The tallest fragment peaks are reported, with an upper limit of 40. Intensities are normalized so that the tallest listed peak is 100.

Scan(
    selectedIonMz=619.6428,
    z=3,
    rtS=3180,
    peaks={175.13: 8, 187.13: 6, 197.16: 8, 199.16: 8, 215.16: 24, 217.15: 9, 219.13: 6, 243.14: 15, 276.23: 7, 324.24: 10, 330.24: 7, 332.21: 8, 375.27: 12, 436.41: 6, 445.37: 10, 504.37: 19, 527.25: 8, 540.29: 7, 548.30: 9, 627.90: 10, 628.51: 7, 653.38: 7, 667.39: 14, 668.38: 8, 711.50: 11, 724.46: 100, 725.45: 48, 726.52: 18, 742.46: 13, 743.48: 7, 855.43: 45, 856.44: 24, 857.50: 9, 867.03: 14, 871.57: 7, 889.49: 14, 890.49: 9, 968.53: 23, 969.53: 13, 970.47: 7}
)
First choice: ELVSEIAM[+15.9949]LMGYEVTR
Certainty: 65%
Alternative assignments: ELVSEIAMLM[+15.9949]GYEVTR, 30%
Source protein: Uracil phosphoribosyltransferase (upp, B8I567)
Taxon: Ruminiclostridium cellulolyticum
Neutral mass: 1855.907 Da
Peaks accounted for, assuming the first: 175.13 -> y1, 276.23 -> y2, 375.27 -> y3, 504.37 -> y4, 667.39 -> y5, 724.46 -> y6, 855.43 -> y7, 968.53 -> y8, 243.14 -> b2, 742.46 -> b7, 889.49 -> b8, 445.37 -> b8++, 324.24 -> b3-H2O, 540.29 -> b5-H2O, 653.38 -> b6-H2O, 871.57 -> b8-H2O, 436.41 -> b8-H2O++, 215.16 -> a2, 725.45 -> y6 M+1, 743.48 -> b7 M+1, 856.44 -> y7 M+1, 890.49 -> b8 M+1, 969.53 -> y8 M+1

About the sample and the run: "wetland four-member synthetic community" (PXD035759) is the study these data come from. Protein digestion was performed with trypsin. Recorded with HCD fragmentation (instrument: LTQ Orbitrap Elite). MS2 resolution: low (0.5 m/z tolerance).